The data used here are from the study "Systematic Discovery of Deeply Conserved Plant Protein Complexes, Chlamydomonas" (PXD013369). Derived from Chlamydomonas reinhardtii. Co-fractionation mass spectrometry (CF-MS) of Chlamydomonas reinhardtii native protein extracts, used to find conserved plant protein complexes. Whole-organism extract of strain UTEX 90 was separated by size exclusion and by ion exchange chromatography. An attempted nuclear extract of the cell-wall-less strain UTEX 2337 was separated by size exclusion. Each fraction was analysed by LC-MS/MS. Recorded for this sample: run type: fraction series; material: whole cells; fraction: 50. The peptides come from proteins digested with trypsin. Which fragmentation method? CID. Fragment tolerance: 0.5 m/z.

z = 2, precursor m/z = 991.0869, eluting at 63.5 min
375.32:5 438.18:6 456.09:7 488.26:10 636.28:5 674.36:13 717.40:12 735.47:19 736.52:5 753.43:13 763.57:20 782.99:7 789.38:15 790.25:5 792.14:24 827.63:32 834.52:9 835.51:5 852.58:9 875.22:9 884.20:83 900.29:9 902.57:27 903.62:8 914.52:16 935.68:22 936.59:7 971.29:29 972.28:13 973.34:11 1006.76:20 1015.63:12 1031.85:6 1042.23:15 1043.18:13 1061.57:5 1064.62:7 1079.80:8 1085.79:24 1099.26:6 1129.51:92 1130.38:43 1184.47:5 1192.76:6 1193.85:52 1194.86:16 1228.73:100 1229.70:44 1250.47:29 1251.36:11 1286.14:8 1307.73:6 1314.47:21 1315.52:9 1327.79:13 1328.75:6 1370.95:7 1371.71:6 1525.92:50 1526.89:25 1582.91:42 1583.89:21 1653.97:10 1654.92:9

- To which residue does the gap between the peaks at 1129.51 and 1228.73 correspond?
  The step is 99.22; valine (V) has residue mass 99.07 and matches it.

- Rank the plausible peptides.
  #1 TILAGPTVVNIIDSVLLSR 0.99

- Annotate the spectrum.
  375.32 [y3] | 488.26 [y4] | 674.36 [y6] | 789.38 [y7] | 902.57 [y8] | 1015.63 [y9] | 1129.51 [y10] | 1228.73 [y11] | 1327.79 [y12] | 1525.92 [y14] | 763.57 [y14(2+)] | 1582.91 [y15] | 792.14 [y15(2+)] | 1653.97 [y16] | 827.63 [y16(2+)] | 884.20 [y17(2+)] | 753.43 [b8] | 852.58 [b9] | 1192.76 [b12] | 1307.73 [b13] | 782.99 [y15-H2O(2+)] | 875.22 [y17-H2O(2+)] | 438.18 [b5-H2O] | 636.28 [b7-H2O] | 735.47 [b8-H2O] | 834.52 [b9-H2O] | 1061.57 [b11-H2O] | 736.52 [b8-H2O iso1] | 790.25 [y7 iso1] | 903.62 [y8 iso1] | 1130.38 [y10 iso1] | 1229.70 [y11 iso1] | 1328.75 [y12 iso1] | 1526.89 [y14 iso1] | 1583.89 [y15 iso1] | 1654.92 [y16 iso1]

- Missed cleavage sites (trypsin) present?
  The peptide contains none.